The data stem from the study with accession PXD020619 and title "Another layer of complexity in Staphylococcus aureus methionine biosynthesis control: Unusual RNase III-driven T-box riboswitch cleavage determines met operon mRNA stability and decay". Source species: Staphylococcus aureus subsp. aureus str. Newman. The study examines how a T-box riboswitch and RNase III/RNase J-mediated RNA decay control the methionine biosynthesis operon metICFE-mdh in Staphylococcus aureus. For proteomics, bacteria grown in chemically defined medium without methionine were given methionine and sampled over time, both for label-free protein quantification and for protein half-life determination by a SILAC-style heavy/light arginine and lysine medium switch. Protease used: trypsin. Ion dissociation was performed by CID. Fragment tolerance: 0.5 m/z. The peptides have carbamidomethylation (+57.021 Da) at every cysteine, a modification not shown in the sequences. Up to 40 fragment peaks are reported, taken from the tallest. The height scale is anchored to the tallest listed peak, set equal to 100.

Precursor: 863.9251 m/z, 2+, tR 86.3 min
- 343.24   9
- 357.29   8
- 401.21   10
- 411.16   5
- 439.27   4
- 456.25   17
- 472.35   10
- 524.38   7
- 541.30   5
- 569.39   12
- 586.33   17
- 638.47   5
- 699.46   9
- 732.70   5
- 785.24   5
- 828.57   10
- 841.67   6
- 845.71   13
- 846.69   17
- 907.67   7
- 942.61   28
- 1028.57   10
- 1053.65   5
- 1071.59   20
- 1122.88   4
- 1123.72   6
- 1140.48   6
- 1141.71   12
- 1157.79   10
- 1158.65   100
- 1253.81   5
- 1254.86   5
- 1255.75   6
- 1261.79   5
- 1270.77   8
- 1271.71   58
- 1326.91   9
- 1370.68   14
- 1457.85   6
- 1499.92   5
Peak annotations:
401.21,y3 +MDK(+8)
472.35,y4 +A
586.33,y5 +N
699.46,y6 +L
828.57,y7 +E
942.61,y8 +N
1071.59,y9 +E
1158.65,y10 +S
1271.71,y11 +L
1370.68,y12 +V
1499.92,y13 +E
357.29,b3 +INE
456.25,b4 +V
569.39,b5 +L
1028.57,b9
1141.71,b10 +L
1255.75,b11 +N
1326.91,b12 +A
1457.85,b13 +M
1053.65,y9-H2O
1140.48,y10-H2O
1253.81,y11-H2O
439.27,b4-NH3
638.47,b6-H2O
1123.72,b10-H2O
541.30,a5
Possible identities:
1. INEVLSENELNAMDK(+8) (99%)
Modifications: a heavy SILAC label on K15
Chemical formula: C65[13C]6H119N17[15N]2O28S
Theoretical neutral mass: 1725.8335 Da
Error: +1.3 ppm
Explained intensity: 79%
Backbone bonds with an ion: 12 of 14
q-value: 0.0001
Order not shown by the fragments: I1-N2, D14-K15